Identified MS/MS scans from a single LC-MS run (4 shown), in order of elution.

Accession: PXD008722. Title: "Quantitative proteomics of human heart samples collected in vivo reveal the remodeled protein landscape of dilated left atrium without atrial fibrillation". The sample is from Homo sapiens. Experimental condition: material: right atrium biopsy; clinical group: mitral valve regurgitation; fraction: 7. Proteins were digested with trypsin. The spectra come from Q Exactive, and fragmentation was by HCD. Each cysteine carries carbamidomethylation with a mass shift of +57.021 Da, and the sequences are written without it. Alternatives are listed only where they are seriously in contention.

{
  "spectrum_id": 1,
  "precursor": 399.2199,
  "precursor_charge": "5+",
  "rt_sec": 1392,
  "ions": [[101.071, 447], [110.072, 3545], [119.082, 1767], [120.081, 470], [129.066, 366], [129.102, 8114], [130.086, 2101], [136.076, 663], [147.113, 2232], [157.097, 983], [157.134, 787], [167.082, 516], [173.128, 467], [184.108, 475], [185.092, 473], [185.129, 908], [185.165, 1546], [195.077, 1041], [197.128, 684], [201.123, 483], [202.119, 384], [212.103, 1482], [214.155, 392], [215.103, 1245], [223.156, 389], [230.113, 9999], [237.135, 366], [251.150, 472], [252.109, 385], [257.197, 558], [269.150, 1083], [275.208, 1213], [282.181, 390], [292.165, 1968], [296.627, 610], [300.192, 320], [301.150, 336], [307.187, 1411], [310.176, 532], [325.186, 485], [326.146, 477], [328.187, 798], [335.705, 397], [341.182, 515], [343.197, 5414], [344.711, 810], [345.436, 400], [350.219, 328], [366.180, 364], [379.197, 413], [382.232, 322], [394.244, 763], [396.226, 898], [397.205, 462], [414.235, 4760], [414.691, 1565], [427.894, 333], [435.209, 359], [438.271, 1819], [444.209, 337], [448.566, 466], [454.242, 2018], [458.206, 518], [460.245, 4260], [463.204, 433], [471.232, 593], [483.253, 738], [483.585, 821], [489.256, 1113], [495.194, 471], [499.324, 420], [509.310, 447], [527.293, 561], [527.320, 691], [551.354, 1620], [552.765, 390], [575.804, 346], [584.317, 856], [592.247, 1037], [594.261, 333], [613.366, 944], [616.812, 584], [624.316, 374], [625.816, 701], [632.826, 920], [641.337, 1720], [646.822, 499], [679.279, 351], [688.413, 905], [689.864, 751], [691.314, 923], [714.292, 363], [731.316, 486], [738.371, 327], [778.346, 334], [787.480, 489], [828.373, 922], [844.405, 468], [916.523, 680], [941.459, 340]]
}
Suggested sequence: TQIALSPNNHEVHIYKK (0.99)
PTMs: none
Calculated mass: 1991.0589 Da
Bond coverage: 15 of 16
Species: Homo sapiens
Order taken from the database: T1-Q2
Fragment matches:
  147.113 y(1)
  275.208 y(2)
  438.271 y(3)
  551.354 y(4)
  688.413 y(5)
  344.711 y(5)^2
  787.480 y(6)
  394.244 y(6)^2
  916.523 y(7)
  527.293 y(8)^2
  584.317 y(9)^2
  641.337 y(10)^2
  427.894 y(10)^3
  689.864 y(11)^2
  460.245 y(11)^3
  489.256 y(12)^3
  230.113 b(2)
  343.197 b(3)
  414.235 b(4)
  527.320 b(5)
  129.102 y(1)-H2O
  130.086 y(1)-NH3
  257.197 y(2)-H2O
  575.804 y(9)-NH3^2
  632.826 y(10)-NH3^2
  212.103 b(2)-H2O
  325.186 b(3)-H2O
  396.226 b(4)-H2O
  397.205 b(4)-NH3
  509.310 b(5)-H2O
  202.119 a(2)
  499.324 a(5)
  157.097 internal SP-CO
  157.134 internal IA-CO
  167.082 internal SP-H2O
  173.128 internal LS-CO
  185.092 internal SP
  185.129 internal IA
  201.123 internal LS
  223.156 internal HI-CO
  237.135 internal VH
  251.150 internal HI
  252.109 internal NH
  292.165 internal YK
  326.146 internal PNN
  350.219 internal VHI
  366.180 internal HEV
  463.204 internal PNNH
  495.194 internal NNHE
  592.247 internal PNNHE
  691.314 internal PNNHEV
  101.071 immonium Q
  110.072 immonium H
  136.076 immonium Y

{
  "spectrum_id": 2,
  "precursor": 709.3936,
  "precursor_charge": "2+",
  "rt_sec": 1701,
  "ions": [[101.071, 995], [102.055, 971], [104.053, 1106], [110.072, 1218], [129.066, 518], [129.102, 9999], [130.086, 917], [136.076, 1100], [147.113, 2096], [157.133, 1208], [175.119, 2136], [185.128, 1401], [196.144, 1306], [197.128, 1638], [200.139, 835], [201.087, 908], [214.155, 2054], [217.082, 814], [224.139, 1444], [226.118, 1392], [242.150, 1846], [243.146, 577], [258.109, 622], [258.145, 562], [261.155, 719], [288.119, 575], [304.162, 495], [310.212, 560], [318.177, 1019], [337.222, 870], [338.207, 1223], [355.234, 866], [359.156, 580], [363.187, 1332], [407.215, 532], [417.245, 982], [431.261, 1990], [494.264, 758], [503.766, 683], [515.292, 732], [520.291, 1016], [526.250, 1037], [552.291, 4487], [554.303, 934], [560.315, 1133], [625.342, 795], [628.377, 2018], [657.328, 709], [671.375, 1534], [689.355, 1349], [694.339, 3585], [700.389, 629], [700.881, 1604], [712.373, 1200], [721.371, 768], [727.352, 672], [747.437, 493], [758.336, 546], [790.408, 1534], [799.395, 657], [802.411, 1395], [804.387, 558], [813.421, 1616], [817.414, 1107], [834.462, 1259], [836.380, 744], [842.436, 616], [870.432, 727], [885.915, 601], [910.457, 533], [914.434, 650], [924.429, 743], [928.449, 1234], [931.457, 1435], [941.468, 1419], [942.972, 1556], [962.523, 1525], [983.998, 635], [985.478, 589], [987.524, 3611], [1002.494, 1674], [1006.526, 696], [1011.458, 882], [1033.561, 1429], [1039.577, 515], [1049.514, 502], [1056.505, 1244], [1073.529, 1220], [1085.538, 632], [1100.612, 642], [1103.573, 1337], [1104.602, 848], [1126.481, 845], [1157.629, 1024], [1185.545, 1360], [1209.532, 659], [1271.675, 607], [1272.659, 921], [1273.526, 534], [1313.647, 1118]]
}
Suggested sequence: RKTEIPFDLGNK (0.99)
PTMs: none
Calculated mass: 1416.7725 Da
Bond coverage: 6 of 11
Species: Homo sapiens
Order taken from the database: R1-E4, P6-D8
Fragment matches:
  147.113 y(1)
  261.155 y(2)
  318.177 y(3)
  431.261 y(4)
  790.408 y(7)
  515.292 b(4)
  628.377 b(5)
  987.524 b(8)
  494.264 b(8)^2
  1100.612 b(9)
  1157.629 b(10)
  1271.675 b(11)
  129.102 y(1)-H2O
  130.086 y(1)-NH3
  243.146 y(2)-H2O
  700.389 prec-H2O^2
  700.881 prec-NH3^2
  102.055 immonium E

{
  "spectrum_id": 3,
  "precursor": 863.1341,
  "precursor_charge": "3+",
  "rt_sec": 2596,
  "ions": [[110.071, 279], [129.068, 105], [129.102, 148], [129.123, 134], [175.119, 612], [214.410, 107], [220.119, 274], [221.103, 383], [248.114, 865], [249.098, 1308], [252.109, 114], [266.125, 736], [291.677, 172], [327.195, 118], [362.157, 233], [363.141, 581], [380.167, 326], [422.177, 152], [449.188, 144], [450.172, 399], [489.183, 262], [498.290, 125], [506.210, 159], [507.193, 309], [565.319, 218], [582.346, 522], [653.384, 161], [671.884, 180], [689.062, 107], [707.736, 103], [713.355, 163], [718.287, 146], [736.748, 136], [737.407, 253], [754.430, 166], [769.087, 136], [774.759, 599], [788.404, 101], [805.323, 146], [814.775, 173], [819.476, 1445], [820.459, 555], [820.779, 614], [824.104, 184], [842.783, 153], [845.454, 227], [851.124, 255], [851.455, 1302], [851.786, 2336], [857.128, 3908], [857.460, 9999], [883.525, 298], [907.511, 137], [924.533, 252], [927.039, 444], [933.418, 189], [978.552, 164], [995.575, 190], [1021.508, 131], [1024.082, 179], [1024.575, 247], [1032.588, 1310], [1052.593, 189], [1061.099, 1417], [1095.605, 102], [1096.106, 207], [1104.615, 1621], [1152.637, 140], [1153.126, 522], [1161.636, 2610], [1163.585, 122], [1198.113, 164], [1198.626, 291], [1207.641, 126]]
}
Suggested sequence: QHNSGPNSKPVVSFIAGLTAPPGRR (0.99)
PTMs: none
Calculated mass: 2586.3779 Da
Bond coverage: 14 of 24
Species: Homo sapiens
Order taken from the database: Q1-H2, P6-N7, P10-V12, S13-I15, G17-L18, P21-R24
Fragment matches:
  175.119 y(1)
  582.346 y(5)
  291.677 y(5)^2
  653.384 y(6)
  327.195 y(6)^2
  754.430 y(7)
  924.533 y(9)
  995.575 y(10)
  498.290 y(10)^2
  671.884 y(13)^2
  819.476 y(16)^2
  883.525 y(17)^2
  927.039 y(18)^2
  1032.588 y(20)^2
  1061.099 y(21)^2
  1104.615 y(22)^2
  736.748 y(22)^3
  1161.636 y(23)^2
  774.759 y(23)^3
  266.125 b(2)
  380.167 b(3)
  565.319 y(5)-NH3
  737.407 y(7)-NH3
  907.511 y(9)-NH3
  978.552 y(10)-NH3
  1024.082 y(20)-NH3^2
  1052.593 y(21)-NH3^2
  1095.605 y(22)-H2O^2
  1096.106 y(22)-NH3^2
  1152.637 y(23)-H2O^2
  1153.126 y(23)-NH3^2
  248.114 b(2)-H2O
  249.098 b(2)-NH3
  362.157 b(3)-H2O
  363.141 b(3)-NH3
  449.188 b(4)-H2O
  450.172 b(4)-NH3
  506.210 b(5)-H2O
  507.193 b(5)-NH3
  718.287 b(7)-NH3
  805.323 b(8)-NH3
  933.418 b(9)-NH3
  788.404 b(15)-NH3^2
  1198.626 b(24)-NH3^2
  857.128 prec-H2O^3
  857.460 prec-NH3^3
  252.109 internal HN
  110.071 immonium H
  1024.575 y(20)-NH3^2 iso1

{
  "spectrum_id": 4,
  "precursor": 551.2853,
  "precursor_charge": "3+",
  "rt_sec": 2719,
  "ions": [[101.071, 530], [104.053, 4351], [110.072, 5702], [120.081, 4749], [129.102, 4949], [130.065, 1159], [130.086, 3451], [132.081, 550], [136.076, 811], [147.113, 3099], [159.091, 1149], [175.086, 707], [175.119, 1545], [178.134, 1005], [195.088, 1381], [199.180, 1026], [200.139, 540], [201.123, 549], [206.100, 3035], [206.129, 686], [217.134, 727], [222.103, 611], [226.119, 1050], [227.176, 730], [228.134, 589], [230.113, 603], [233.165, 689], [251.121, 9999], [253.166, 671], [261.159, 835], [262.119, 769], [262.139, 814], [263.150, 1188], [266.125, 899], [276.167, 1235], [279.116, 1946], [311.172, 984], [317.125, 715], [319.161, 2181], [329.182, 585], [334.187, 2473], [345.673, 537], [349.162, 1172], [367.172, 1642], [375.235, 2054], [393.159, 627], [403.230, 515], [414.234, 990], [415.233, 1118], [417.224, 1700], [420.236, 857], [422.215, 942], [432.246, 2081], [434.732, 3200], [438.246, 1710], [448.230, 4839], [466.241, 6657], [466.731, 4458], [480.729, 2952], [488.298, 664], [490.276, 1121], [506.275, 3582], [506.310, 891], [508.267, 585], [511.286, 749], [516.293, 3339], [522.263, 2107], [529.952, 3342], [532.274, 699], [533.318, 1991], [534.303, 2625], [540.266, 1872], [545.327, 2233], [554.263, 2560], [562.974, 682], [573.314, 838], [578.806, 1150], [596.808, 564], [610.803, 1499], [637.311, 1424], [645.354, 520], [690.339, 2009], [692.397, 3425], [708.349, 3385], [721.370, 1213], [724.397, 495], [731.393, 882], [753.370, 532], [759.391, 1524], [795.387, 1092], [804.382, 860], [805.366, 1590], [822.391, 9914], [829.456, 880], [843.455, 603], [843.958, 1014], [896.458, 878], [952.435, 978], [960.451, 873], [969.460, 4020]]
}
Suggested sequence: LRYGM[Oxidation]WHFLLGDK (0.99)
PTMs: oxidation on M5
Calculated mass: 1650.8341 Da
Bond coverage: 10 of 12
Species: Homo sapiens
Order taken from the database: L1-Y3
Fragment matches:
  147.113 y(1)
  262.139 y(2)
  319.161 y(3)
  432.246 y(4)
  545.327 y(5)
  692.397 y(6)
  829.456 y(7)
  415.233 y(7)^2
  508.267 y(8)^2
  217.134 b(3)^2
  490.276 b(4)
  637.311 b(5)
  960.451 b(7)
  480.729 b(7)^2
  554.263 b(8)^2
  610.803 b(9)^2
  753.370 b(12)^2
  129.102 y(1)-H2O
  130.086 y(1)-NH3
  414.234 y(4)-H2O
  253.166 b(2)-NH3
  573.314 b(5)-CH4SO
  759.391 b(6)-CH4SO
  529.952 prec-CH4SO^3
  104.053 immonium M
  110.072 immonium H
  120.081 immonium F
  136.076 immonium Y
  159.091 immonium W
Probably co-isolated: MFNWM[Oxidation]VTR, charge 2, m/z 550.75; its peaks: y(1) 175.119, y(2) 276.167, b(2) 279.116, y(3) 375.235, b(3) 393.159, y(5) 708.349, y(6) 822.391, y(7) 969.460